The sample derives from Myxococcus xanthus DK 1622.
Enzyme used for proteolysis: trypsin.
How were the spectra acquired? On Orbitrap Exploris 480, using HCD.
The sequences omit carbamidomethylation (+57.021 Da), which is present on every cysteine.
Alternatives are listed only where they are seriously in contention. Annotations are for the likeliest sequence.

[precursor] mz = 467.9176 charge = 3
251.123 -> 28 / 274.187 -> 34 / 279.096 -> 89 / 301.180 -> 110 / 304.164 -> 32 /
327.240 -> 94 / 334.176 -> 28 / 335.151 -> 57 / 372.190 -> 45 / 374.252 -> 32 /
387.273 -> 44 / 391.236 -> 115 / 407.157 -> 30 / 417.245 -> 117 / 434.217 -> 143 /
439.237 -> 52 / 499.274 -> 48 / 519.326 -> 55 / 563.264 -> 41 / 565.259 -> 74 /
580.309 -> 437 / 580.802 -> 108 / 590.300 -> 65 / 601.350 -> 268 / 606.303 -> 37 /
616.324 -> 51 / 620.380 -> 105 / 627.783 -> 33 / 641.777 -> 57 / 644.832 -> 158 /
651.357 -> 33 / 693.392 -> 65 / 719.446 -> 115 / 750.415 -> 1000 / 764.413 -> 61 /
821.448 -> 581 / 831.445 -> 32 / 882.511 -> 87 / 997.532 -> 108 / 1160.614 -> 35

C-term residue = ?
K, that is, lysine.

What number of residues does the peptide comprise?
Length: 12 residues.

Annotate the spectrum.
y3 +PFK = 391.236, y4 +K = 519.326, y5 +T = 620.380, y6 +V = 719.446, y7 +Y = 882.511, y8 +D = 997.532, y8++ = 499.274, y9 +Y = 1160.614, y9++ = 580.802, y10++ +A = 616.324, y11++ +G = 644.832, internal-GAYD = 407.157

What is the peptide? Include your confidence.
LGAYDYVTKPFK
Confidence: 99%

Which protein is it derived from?
Sigma-54 dependent DNA-binding response regulator Nla19 (nla19, Q1DDD5), residues 103 to 114.

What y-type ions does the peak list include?
y3, y4, y5, y6, y7, y8, y9, y10 and y11.

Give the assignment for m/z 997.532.
m/z 997.532 represents y8, namely the last 8 residues (DYVTKPFK), charge 1+.